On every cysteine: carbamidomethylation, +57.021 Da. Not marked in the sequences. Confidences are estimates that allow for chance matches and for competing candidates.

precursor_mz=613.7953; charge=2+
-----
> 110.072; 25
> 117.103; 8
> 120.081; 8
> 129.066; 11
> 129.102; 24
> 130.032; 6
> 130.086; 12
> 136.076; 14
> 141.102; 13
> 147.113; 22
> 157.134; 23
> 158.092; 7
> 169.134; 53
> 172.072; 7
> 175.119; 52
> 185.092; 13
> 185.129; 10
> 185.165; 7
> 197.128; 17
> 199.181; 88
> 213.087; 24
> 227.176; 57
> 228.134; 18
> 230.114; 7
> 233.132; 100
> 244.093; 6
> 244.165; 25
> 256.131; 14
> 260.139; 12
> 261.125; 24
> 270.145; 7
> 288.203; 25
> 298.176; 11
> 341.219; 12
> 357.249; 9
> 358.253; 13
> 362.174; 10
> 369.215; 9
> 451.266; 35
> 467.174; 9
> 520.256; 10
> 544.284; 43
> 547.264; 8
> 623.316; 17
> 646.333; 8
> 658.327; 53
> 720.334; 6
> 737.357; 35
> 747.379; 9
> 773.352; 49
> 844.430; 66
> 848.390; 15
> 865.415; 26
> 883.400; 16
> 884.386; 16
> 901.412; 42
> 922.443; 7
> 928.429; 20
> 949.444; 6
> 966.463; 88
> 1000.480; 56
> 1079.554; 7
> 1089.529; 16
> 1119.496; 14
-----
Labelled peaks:
175.119  y1 +R
288.203  y2 +I
451.266  y3 +Y
623.316  y5 +GD
737.357  y6 +N
865.415  y7 +Q
966.463  y8 +T
1079.554  y9 +I
261.125  b2 +M[+15.9949]I
362.174  b3 +T
158.092  y1-NH3
720.334  y6-NH3
848.390  y7-NH3
949.444  y8-NH3
197.128  b2-CH4SO
298.176  b3-CH4SO
233.132  a2
136.076  imm(Y)
Rank 1: M[+15.9949]ITQNGDYIR, probability 60%; else M[+15.9949]LTQNGDYLR, probability 40%
The I/L forms fit the peaks equally well.

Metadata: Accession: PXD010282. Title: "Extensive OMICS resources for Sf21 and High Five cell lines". The study's record names Spodoptera frugiperda and Trichoplusia ni. The sample: strain: Sf21; material: cells; extract: tryptic peptides, high pH reversed-phase prefractionated; method: MaxQuant Andromeda peak list, HCD FTMS. Proteins were digested with trypsin. Charge deconvolution was applied to those fragments whose charge was readable.